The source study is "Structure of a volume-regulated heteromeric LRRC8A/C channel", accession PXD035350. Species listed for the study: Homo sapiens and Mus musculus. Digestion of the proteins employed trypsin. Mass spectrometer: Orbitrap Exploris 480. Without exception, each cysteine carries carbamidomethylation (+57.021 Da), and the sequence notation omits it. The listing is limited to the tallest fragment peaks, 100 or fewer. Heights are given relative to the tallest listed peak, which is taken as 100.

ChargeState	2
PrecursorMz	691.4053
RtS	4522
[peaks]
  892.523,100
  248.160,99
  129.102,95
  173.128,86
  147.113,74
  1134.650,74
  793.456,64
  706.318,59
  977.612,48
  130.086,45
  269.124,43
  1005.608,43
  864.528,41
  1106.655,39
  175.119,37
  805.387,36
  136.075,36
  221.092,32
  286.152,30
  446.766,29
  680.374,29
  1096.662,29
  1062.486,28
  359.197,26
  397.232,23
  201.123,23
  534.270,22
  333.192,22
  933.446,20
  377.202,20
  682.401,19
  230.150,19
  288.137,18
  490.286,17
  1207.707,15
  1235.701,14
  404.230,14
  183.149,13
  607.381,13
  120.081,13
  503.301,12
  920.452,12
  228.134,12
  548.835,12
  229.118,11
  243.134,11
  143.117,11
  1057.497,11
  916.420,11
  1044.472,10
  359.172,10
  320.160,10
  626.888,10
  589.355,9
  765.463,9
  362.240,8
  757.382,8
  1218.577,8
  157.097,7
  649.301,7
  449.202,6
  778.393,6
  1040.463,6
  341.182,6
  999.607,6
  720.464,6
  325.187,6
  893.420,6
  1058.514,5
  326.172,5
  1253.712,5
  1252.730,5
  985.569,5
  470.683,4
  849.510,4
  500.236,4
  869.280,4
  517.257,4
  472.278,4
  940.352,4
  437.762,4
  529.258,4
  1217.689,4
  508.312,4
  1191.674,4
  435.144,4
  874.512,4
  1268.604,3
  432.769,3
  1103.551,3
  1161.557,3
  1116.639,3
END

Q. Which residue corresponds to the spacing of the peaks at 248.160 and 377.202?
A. The match is glutamate (E): gap 129.042, residue mass 129.043.

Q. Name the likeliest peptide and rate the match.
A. ERPPSLLVIETK
Est. probability: 99%
Competing matches: none

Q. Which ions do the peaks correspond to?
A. 129.102 -> y1-H2O+, 130.086 -> y1-NH3+, 147.113 -> y1+, 173.128 -> internal SL-CO, 201.123 -> internal SL, 230.150 -> y2-H2O+, 243.134 -> internal IE, 248.160 -> y2+, 269.124 -> b2-NH3+, 286.152 -> b2+, 377.202 -> y3+, 397.232 -> b7++, 437.762 -> b8-H2O++, 446.766 -> b8++, 472.278 -> y4-H2O+, 490.286 -> y4+, 508.312 -> internal PPSLL, 548.835 -> y10++, 589.355 -> y5+, 607.381 -> internal PPSLLV, 626.888 -> y11++, 680.374 -> b6+, 682.401 -> prec-H2O++, 765.463 -> a7+, 793.456 -> b7+, 864.528 -> a8+, 874.512 -> b8-H2O+, 892.523 -> b8+, 977.612 -> a9+, 999.607 -> y9+, 1005.608 -> b9+, 1096.662 -> y10+, 1106.655 -> a10+, 1116.639 -> b10-H2O+, 1134.650 -> b10+, 1207.707 -> a11+, 1217.689 -> b11-H2O+, 1235.701 -> b11+

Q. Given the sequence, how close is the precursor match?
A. From the calculated m/z, 691.4061, an error of -1.2 ppm follows.